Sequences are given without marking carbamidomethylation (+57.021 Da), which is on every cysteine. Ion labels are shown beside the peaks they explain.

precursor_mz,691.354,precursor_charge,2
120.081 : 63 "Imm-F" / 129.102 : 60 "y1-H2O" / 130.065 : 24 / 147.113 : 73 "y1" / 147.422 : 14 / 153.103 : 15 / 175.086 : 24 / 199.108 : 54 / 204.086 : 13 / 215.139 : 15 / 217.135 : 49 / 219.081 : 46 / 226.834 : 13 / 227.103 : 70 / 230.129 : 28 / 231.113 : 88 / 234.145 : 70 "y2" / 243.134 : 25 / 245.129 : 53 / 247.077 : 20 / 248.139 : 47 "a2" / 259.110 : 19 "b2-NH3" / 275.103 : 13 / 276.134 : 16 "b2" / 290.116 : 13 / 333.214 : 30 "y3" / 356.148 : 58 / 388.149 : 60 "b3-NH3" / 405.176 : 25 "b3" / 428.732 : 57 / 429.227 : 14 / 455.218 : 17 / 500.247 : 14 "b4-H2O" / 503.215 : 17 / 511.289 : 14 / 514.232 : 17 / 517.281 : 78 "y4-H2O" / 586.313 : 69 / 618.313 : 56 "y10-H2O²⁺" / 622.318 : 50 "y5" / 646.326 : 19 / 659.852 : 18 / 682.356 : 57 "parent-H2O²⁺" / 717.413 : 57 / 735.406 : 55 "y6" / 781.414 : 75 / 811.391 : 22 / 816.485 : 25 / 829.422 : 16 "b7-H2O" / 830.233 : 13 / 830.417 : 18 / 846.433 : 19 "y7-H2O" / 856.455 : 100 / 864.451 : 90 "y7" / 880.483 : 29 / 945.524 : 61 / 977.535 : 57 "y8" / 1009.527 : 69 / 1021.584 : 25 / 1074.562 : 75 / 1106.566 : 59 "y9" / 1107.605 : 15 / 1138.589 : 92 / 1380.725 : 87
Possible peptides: {"QFELELSW[Oxidation]VSK": "75%"}

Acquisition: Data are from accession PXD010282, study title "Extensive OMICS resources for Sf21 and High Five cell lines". Species in the dataset: Spodoptera frugiperda and Trichoplusia ni. enzyme=trypsin. Fragment m/z values are singly charged equivalents where a charge could be assigned, and as recorded otherwise.